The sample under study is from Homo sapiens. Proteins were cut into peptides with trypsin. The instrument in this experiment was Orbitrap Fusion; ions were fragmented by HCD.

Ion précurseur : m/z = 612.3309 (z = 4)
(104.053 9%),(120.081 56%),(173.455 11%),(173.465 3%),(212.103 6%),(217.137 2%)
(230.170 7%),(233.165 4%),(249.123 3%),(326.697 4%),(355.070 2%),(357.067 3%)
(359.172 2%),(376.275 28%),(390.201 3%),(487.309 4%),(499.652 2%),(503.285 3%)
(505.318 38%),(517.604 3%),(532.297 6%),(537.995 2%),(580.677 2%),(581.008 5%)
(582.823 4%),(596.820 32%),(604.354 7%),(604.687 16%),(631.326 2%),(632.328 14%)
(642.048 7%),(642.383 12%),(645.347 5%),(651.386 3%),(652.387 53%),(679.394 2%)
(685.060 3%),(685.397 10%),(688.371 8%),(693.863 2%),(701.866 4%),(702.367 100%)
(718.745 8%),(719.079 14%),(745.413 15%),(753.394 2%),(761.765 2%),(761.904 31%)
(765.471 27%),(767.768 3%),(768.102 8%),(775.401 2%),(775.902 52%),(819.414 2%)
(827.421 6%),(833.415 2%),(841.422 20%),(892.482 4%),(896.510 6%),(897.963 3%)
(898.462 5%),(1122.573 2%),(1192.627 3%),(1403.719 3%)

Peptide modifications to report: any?
Yes, the peptide has a TMT 6/10/11-plex tag on the N-terminus and a TMT 6/10/11-plex tag on K17.

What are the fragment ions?
immonium M at 104.05, immonium F at 120.08, internal-PN at 212.10, tag ion at 230.17, y3 2+ at 326.70, internal-PNF at 359.17, y1 at 376.28, internal-LFE at 390.20, y2-H2O at 487.31, y2 at 505.32, b8 2+ at 532.30, b9 2+ at 596.82, b10 2+ at 645.35, y3 at 652.39, b11 2+ at 702.37, y4 at 765.47, b12 2+ at 775.90, b13 2+ at 841.42, y5 at 896.51, b14 2+ at 897.96, b14 2+ isotope at 898.46, b9 at 1192.63, b11 at 1403.72

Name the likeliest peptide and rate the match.
[TMT6plex]-YVRPGGGFEPNFMLFEK[TMT6plex]
Chance of being right: 99%

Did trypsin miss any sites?
Zero missed sites.